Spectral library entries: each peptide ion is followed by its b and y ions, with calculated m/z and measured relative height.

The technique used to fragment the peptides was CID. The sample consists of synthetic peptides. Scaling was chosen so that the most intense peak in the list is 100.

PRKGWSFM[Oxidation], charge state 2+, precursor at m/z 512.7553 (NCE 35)
166.0532 Th, 75.0 y1
254.1611 Th, 20.8 b2
313.1216 Th, 29.2 y2
382.2561 Th, 16.7 b3
400.1537 Th, 16.7 y3
430.2323 Th, 100.0 b7++
439.2776 Th, 20.8 b4
464.2289 Th, 8.3 y7++
586.2330 Th, 8.3 y4
625.3569 Th, 41.7 b5
643.2545 Th, 8.3 y5
712.3889 Th, 16.7 b6
771.3494 Th, 29.2 y6
859.4573 Th, 100.0 b7

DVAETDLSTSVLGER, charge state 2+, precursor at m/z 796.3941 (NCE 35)
286.1397 Th, 8.0 b3
304.1616 Th, 6.0 y2
361.1830 Th, 57.0 y3
415.1823 Th, 11.0 b4
424.7273 Th, 2.0 y8++
474.2671 Th, 61.0 y4
481.2693 Th, 2.0 y9++
516.2300 Th, 22.0 b5
573.3355 Th, 23.0 y5
589.3066 Th, 2.0 y11++
631.2570 Th, 17.0 b6
653.8279 Th, 12.0 y12++
660.3675 Th, 64.0 y6
689.3464 Th, 40.0 y13++
744.3410 Th, 69.0 b7
761.4152 Th, 57.0 y7
831.3730 Th, 34.0 b8
848.4472 Th, 100.0 y8
932.4207 Th, 15.0 b9
961.5313 Th, 27.0 y9
1019.4528 Th, 14.0 b10
1076.5582 Th, 45.0 y10
1118.5211 Th, 14.0 b11
1177.6060 Th, 39.0 y11
1231.6052 Th, 53.0 b12
1288.6267 Th, 11.0 b13
1306.6486 Th, 15.0 y12
1377.6857 Th, 3.0 y13
1417.6693 Th, 17.0 b14

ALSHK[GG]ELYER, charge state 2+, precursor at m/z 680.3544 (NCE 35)
304.1616 Th, 5.0 y2
326.1823 Th, 1.0 b5++
409.2194 Th, 4.0 b4
467.2249 Th, 21.0 y3
476.2484 Th, 1.0 y6++
544.7778 Th, 57.0 y7++
580.3090 Th, 24.0 y4
588.2938 Th, 100.0 y8++
593.2986 Th, 1.0 b9++
644.8359 Th, 7.0 y9++
651.3573 Th, 24.0 b5
709.3515 Th, 31.0 y5
780.3999 Th, 7.0 b6
893.4839 Th, 9.0 b7
951.4894 Th, 34.0 y6
1056.5472 Th, 5.0 b8
1088.5483 Th, 6.0 y7
1175.5803 Th, 8.0 y8
1185.5898 Th, 10.0 b9

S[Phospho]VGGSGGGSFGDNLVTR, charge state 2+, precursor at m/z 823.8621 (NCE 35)
276.1666 Th, 5.0 y2
375.2350 Th, 5.0 y3
488.3191 Th, 3.0 y4
590.2913 Th, 1.0 y12++
602.3621 Th, 7.0 y5
633.8073 Th, 3.0 y13++
662.3180 Th, 13.0 y14++
690.8287 Th, 25.0 y15++
717.3890 Th, 4.0 y6
726.2454 Th, 2.0 b9
740.3630 Th, 2.0 y16++
774.4105 Th, 100.0 y7
921.4789 Th, 10.0 y8
1008.5109 Th, 9.0 y9
1045.3623 Th, 2.0 b12
1065.5323 Th, 10.0 y10
1122.5538 Th, 12.0 y11
1179.5753 Th, 11.0 y12
1266.6073 Th, 3.0 y13
1272.4893 Th, 1.0 b14
1323.6288 Th, 2.0 y14

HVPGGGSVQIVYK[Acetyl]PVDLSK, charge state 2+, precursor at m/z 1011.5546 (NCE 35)
347.2289 Th, 1.0 y3
462.2558 Th, 2.0 y4
658.3770 Th, 12.0 y6
828.4825 Th, 4.0 y7
893.4909 Th, 100.0 y17++
894.9858 Th, 15.0 b17++
932.4948 Th, 3.0 b10
938.5018 Th, 1.0 b18++
943.0251 Th, 5.0 y18++
991.5459 Th, 7.0 y8
1031.5632 Th, 3.0 b11
1090.6143 Th, 6.0 y9
1194.6266 Th, 2.0 b12
1203.6984 Th, 2.0 y10
1331.7570 Th, 2.0 y11
1364.7321 Th, 8.0 b13
1560.8533 Th, 1.0 b15
1675.8802 Th, 1.0 b16
1785.9745 Th, 14.0 y17
1788.9644 Th, 1.0 b17

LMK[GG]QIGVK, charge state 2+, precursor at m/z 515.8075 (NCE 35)
147.1128 Th, 3.0 y1
245.1318 Th, 11.0 b2
246.1812 Th, 6.0 y2
303.2027 Th, 31.0 y3
393.7452 Th, 48.0 y6++
416.2867 Th, 16.0 y4
442.7548 Th, 1.0 b7++
459.2655 Th, 87.0 y7++
487.2697 Th, 68.0 b3
544.3453 Th, 29.0 y5
615.3283 Th, 7.0 b4
728.4124 Th, 16.0 b5
785.4338 Th, 8.0 b6
786.4832 Th, 100.0 y6
884.5023 Th, 25.0 b7
917.5237 Th, 8.0 y7

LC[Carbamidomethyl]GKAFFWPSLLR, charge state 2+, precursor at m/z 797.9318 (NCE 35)
274.1220 Th, 10.0 b2
288.2030 Th, 3.0 y2
331.1435 Th, 5.0 b3
401.2871 Th, 2.0 y3
459.2384 Th, 13.0 b4
488.3191 Th, 5.0 y4
530.2755 Th, 24.0 b5
533.2977 Th, 1.0 y8++
568.8162 Th, 4.0 y9++
585.3719 Th, 100.0 y5
632.8637 Th, 14.0 y10++
654.3339 Th, 4.0 b11++
661.3744 Th, 41.0 y11++
677.3439 Th, 30.0 b6
710.8759 Th, 4.0 b12++
741.3897 Th, 38.0 y12++
771.4512 Th, 77.0 y6
824.4124 Th, 29.0 b7
918.5196 Th, 77.0 y7
1010.4917 Th, 45.0 b8
1065.5880 Th, 99.0 y8
1107.5444 Th, 3.0 b9
1136.6251 Th, 97.0 y9
1194.5764 Th, 2.0 b10
1264.7201 Th, 3.0 y10
1307.6605 Th, 3.0 b11
1321.7416 Th, 22.0 y11
1420.7446 Th, 6.0 b12

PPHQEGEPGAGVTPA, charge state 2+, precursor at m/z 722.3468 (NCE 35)
288.1554 Th, 14.0 y3
444.2453 Th, 1.0 y5
500.7278 Th, 2.0 b10++
515.2824 Th, 1.0 y6
529.2385 Th, 6.0 b11++
578.7727 Th, 17.0 b12++
589.2729 Th, 2.0 b5
629.2966 Th, 100.0 b13++
646.2944 Th, 4.0 b6
669.3566 Th, 26.0 y8
673.8204 Th, 2.0 y14++
677.8229 Th, 10.0 b14++
775.3369 Th, 24.0 b7
855.4207 Th, 2.0 y10
929.4112 Th, 2.0 b9
1000.4483 Th, 8.0 b10
1057.4697 Th, 2.0 b11
1156.5382 Th, 39.0 b12
1257.5858 Th, 61.0 b13

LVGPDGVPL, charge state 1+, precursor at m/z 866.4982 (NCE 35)
270.1812 Th, 2.0 b3
482.2609 Th, 5.0 b5
539.2824 Th, 10.0 b6
597.3243 Th, 1.0 y6
638.3508 Th, 100.0 b7
654.3457 Th, 9.0 y7